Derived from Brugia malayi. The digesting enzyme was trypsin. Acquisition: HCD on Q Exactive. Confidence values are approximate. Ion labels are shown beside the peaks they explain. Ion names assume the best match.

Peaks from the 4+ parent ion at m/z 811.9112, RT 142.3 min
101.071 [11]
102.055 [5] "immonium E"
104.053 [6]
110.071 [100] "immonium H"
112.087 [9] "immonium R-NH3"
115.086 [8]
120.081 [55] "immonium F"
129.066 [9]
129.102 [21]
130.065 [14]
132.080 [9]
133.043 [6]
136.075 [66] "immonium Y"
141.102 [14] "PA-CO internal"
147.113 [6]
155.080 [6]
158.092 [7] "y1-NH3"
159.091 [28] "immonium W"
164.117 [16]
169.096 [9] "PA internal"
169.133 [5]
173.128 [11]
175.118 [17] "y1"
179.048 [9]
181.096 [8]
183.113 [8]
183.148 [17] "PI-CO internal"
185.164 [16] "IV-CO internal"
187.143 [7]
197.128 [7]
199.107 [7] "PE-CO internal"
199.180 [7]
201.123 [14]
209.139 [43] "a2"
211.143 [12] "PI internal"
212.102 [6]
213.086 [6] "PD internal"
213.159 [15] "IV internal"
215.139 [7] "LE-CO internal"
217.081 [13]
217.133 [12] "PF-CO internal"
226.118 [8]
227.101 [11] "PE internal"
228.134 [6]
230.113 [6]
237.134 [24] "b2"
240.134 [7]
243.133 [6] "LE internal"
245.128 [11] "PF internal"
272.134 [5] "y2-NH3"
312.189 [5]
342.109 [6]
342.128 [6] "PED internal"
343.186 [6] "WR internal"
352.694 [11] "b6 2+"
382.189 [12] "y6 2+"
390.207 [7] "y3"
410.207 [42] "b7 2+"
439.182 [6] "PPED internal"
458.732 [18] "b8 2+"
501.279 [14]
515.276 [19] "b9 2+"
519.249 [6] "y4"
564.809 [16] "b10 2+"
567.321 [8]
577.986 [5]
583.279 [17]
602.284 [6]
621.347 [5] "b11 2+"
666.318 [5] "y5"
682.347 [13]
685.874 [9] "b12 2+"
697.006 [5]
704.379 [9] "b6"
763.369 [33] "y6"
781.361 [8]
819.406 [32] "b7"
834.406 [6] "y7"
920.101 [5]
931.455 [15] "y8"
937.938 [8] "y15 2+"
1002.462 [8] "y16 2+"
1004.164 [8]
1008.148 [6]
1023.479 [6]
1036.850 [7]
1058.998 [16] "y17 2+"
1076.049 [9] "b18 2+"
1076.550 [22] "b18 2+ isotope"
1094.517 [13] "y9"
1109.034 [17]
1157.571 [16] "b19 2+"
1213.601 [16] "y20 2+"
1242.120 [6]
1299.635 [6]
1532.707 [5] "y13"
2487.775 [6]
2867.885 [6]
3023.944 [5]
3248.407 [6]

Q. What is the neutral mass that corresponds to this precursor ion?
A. Applying (m/z − 1.00728) × 4 yields 3243.616 Da.

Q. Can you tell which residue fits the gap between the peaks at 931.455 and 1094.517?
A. The match is tyrosine (Y): gap 163.062, residue mass 163.063.

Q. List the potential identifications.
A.
1) HVVRPDDPIVLEWRPPEDYPAPFETNR (confidence 0.99)

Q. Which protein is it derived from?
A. Uncharacterized protein (Bm5025, A0A4E9EZ23), residues 64 to 90.

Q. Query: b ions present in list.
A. b2, b6, b7, b8, b9, b10, b11, b12, b18 and b19.

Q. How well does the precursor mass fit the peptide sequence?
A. theoretical_mz=811.9098; error=+1.7 ppm.

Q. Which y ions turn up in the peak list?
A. y1, y3, y4, y5, y6, y7, y8, y9, y13, y15, y16, y17 and y20.